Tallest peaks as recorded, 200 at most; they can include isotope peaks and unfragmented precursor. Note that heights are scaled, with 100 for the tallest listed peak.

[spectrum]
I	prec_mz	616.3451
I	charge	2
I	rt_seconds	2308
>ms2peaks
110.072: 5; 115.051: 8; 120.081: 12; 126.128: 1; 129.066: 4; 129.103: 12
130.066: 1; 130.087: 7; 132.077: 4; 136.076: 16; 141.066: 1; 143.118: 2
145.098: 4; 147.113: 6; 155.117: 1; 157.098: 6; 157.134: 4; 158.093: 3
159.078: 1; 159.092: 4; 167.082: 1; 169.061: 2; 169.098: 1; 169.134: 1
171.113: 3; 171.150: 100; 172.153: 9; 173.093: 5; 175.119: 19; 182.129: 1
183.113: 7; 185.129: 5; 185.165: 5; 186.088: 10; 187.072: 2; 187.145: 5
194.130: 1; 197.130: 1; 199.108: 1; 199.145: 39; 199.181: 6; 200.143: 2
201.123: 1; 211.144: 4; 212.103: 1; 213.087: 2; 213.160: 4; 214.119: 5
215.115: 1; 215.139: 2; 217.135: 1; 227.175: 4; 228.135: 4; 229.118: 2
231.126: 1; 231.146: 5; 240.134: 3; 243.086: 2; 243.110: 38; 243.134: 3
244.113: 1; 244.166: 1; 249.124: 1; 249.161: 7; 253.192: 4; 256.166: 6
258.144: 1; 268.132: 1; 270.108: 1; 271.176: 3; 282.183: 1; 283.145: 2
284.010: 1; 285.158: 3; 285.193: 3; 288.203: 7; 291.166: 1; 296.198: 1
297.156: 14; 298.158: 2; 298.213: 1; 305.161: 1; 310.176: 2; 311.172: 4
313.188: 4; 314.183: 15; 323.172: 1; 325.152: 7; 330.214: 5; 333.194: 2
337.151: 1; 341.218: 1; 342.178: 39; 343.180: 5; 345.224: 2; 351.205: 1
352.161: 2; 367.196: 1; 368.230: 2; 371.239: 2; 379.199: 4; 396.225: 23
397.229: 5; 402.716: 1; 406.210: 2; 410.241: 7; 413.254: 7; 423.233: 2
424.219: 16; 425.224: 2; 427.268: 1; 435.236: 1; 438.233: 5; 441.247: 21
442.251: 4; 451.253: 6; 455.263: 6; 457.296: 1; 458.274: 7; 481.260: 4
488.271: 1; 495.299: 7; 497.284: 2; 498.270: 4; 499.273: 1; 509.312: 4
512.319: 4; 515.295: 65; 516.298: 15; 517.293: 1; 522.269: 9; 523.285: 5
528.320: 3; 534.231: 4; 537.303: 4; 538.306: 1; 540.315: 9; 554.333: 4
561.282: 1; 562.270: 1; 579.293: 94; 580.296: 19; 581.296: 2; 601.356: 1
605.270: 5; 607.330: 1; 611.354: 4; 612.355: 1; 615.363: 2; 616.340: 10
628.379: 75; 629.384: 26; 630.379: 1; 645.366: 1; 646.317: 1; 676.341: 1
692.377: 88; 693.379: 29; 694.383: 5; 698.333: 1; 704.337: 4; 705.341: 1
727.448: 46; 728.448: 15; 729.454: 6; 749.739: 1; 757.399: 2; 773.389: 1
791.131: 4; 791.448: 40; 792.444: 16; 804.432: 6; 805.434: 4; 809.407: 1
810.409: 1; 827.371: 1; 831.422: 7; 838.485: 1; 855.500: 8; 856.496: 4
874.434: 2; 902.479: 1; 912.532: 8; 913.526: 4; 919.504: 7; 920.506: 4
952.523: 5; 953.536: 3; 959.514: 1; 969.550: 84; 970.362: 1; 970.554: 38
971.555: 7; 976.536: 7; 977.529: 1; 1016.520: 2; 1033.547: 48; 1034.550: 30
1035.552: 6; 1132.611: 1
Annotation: 175.12 is y1, 288.20 is y2, 435.24 is y3, 522.27 is y4, 579.29 is y5, 692.38 is y6, 791.45 is y7, 396.23 is y7++, 919.50 is y8, 1033.55 is y10, 1132.61 is y11, 199.15 is b2, 256.17 is b3, 313.19 is b4, 441.25 is b5, 540.32 is b6, 158.09 is y1-NH3, 271.18 is y2-NH3, 371.24 is y3-CH4SO, 458.27 is y4-CH4SO, 515.30 is y5-CH4SO, 561.28 is y5-H2O, 562.27 is y5-NH3, 628.38 is y6-CH4SO, 727.45 is y7-CH4SO, 855.50 is y8-CH4SO, 902.48 is y8-NH3, 451.25 is y8-H2O++, 912.53 is y9-CH4SO, 969.55 is y10-CH4SO, 1016.52 is y10-NH3, 423.23 is b5-H2O, 424.22 is b5-NH3, 523.29 is b6-NH3, 171.15 is a2, 285.19 is a4, 413.25 is a5, 512.32 is a6, 115.05 is GG internal, 129.10 is VG-CO internal, 143.12 is IG-CO internal, 157.10 is VG internal, 171.11 is IG internal, 185.17 is VI-CO internal, 186.09 is GQ internal, 213.16 is VI internal, 214.12 is VGG internal, 228.14 is QV internal, 240.13 is IGS-H2O internal, 243.11 is GGQ internal, 258.14 is IGS internal, 285.16 is GQV internal, 341.22 is QVI internal, 342.18 is VGGQ internal, 172.15 is a2 13C, 244.11 is GGQ internal 13C, 343.18 is VGGQ internal 13C, 425.22 is b5-NH3 13C, 442.25 is b5 13C, 516.30 is y5-CH4SO 13C, 580.30 is y5 13C, 581.30 is y5 13C2, 629.38 is y6-CH4SO 13C, 693.38 is y6 13C, 694.38 is y6 13C2, 728.45 is y7-CH4SO 13C, 729.45 is y7-CH4SO 13C2, 792.44 is y7 13C, 920.51 is y8 13C, 970.55 is y10-CH4SO 13C, 971.56 is y10-CH4SO 13C2, 1034.55 is y10 13C, 1035.55 is y10 13C2
Leading candidate: VVGGQVIGSM(ox)LR [almost certain]
PTMs: oxidation on M10
Precursor mass error: +0.2 ppm
Matched intensity: 76%
Bond coverage: 11 of 11
From protein: N-acetylaspartylglutamate synthase A (RIMKLA, Q8IXN7)
Position in protein: 204-215

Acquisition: Derived from Homo sapiens. Fragmented by HCD.